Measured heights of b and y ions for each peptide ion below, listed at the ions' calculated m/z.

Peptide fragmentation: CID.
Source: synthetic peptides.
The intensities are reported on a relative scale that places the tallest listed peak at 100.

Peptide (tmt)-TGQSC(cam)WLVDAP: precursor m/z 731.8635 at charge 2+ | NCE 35
302.1347=12 y3
401.2031=6 y4
514.2871=12 y5
516.2979=18 b3
603.3300=12 b4
700.3665=100 y6
763.3606=18 b5
860.3971=18 y7
949.4399=29 b6
1062.5239=41 b7
1161.5924=41 b8
1276.6194=18 b9
1347.6565=24 b10

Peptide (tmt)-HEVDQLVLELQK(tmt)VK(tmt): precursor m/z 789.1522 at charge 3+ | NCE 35
248.6395=4 b2^2
355.6872=8 b4^2
367.2291=29 b1
376.2757=71 y1
416.8047=10 y3^2
419.7165=63 b5^2
475.3441=47 y2
476.2585=61 b6^2
480.8340=10 y4^2
496.2717=33 b2
525.7927=25 b7^2
537.3760=55 y5^2
582.3347=8 b8^2
595.3401=24 b3
601.8973=25 y6^2
646.8560=10 b9^2
658.4393=47 y7^2
703.3981=6 b10^2
707.9735=25 y8^2
710.3671=100 b4
764.5156=16 y9^2
767.4274=61 b11^2
828.5449=96 y10^2
832.6021=43 y3
838.4257=29 b5
886.0583=45 y11^2
935.5925=33 y12^2
946.0563=94 b12^2
951.5097=31 b6
960.6606=39 y4
995.5905=73 b13^2
1000.1138=76 y13^2
1050.5781=37 b7
1073.7446=35 y5
1163.6622=18 b8
1202.7872=27 y6
1292.7048=20 b9
1315.8713=24 y7
1405.7888=6 b10
1414.9397=8 y8
1533.8474=8 b11

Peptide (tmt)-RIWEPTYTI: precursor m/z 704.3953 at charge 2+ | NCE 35
233.1496=5 y2
386.2713=5 b1
396.2129=3 y3
407.7423=17 b4^2
456.2687=7 b5^2
497.2606=8 y4
499.3554=3 b2
506.7925=14 b6^2
588.3242=37 b7^2
594.3134=22 y5
638.8480=100 b8^2
685.4347=11 b3
814.4773=50 b4
1012.5778=13 b6
1175.6411=15 b7
1276.6887=2 b8

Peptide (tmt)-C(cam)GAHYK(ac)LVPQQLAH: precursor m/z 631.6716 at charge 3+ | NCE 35
227.1139=4 y2
328.1628=7 b4^2
340.1979=1 y3
347.1876=2 y6^2
409.6945=4 b5^2
447.2223=6 b2
468.2565=3 y4
494.7473=72 b6^2
518.2595=12 b3
538.3166=15 y9^2
551.2892=100 b7^2
596.3151=5 y5
600.8235=58 b8^2
619.8482=9 y10^2
655.3184=24 b4
688.3777=2 y11^2
693.3679=68 y6
713.3792=7 b10^2
777.4084=22 b11^2
792.4363=19 y7
818.3817=5 b5
833.9505=28 b12^2
869.4691=45 b13^2
905.5203=16 y8
988.4872=2 b6
1075.6259=6 y9
1101.5713=3 b7
1200.6396=34 b8
1238.6892=1 y10

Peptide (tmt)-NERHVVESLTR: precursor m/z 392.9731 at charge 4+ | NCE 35
175.1190=7 y1
195.1290=1 y3^2
238.6450=3 y4^2
276.1666=19 y2
289.1662=10 b5^3
303.1663=2 y5^2
315.1821=1 b3^2
322.1891=41 b6^3
344.2131=2 b1
352.7005=2 y6^2
365.2032=67 b7^3
383.7115=46 b4^2
433.2457=100 b5^2
465.5912=1 b10^3
473.2557=1 b2
476.2827=28 y4
482.7799=47 b6^2
547.3012=18 b7^2
548.8147=2 y9^2
590.8173=12 b8^2
605.3253=37 y5
647.3593=1 b9^2

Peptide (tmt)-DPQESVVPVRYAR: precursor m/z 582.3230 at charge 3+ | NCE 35
175.1190=2 y1
345.1971=24 b1
381.2245=5 y6^2
409.2194=2 y3
430.7587=2 y7^2
442.2499=2 b2
480.2929=1 y8^2
523.8089=20 y9^2
570.3085=5 b3
588.3302=1 y10^2
668.8748=3 b10^2
699.3511=12 b4
700.8859=100 y12^2
750.4064=3 b11^2
761.4417=8 y6
785.9250=7 b12^2
786.3831=14 b5
860.5101=1 y7
885.4515=6 b6
984.5200=3 b7

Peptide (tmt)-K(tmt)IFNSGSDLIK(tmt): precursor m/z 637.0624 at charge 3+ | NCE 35
294.2177=7 b1^2
350.7597=10 b2^2
359.2390=1 y4^2
376.2757=35 y1
424.2939=15 b3^2
481.3154=22 b4^2
489.3598=34 y2
524.8314=14 b5^2
553.3422=15 b6^2
587.4281=6 b1
596.8582=18 b7^2
602.4438=49 y3
605.3375=6 y9^2
654.3716=100 b8^2
700.5121=4 b2
710.9136=37 b9^2
717.4708=10 y4
767.4557=16 b10^2
804.5028=8 y5
847.5806=2 b3
861.5243=13 y6
948.5563=8 y7
961.6235=3 b4
1062.5992=6 y8
1209.6677=4 y9
1307.7360=2 b8
1322.7517=2 y10
1420.8201=1 b9
1533.9041=2 b10

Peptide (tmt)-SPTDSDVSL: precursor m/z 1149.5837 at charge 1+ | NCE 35
515.3027=3 b3
630.3297=69 b4
717.3616=6 b5
832.3886=100 b6
833.3887=20 y8
931.4570=45 b7
1018.4890=25 b8

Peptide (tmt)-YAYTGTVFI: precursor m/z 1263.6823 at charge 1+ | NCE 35
393.2336=6 b1
464.2707=10 b2
627.3340=20 b3
728.3817=18 b4
785.4031=13 b5
886.4508=55 b6
985.5192=100 b7
1132.5876=85 b8

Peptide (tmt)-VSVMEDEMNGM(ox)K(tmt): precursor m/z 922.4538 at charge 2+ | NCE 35
329.2386=1 b1
416.2707=1 b2
515.3391=1 b3
646.3796=1 b4
775.4221=2 b5
825.4160=1 y5
890.4491=100 b6
954.4586=2 y6
1019.4917=1 b7
1264.5751=1 b9
1329.5686=1 y9
1515.6691=1 y11

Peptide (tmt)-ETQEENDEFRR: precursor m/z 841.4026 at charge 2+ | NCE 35
331.2201=4 y2
359.2128=12 b1
418.7041=2 y6^2
460.2605=5 b2
478.2885=10 y3
483.2254=2 y7^2
547.7467=7 y8^2
588.3190=14 b3
607.3311=42 y4
662.2998=48 y10^2
717.3616=38 b4
722.3580=10 y5
754.3467=68 b10^2
846.4042=6 b5
960.4471=14 b6
965.4435=10 y7
1075.4741=100 b7
1094.4861=2 y8
1204.5167=27 b8
1323.5924=7 y10
1351.5851=5 b9
1507.6863=54 b10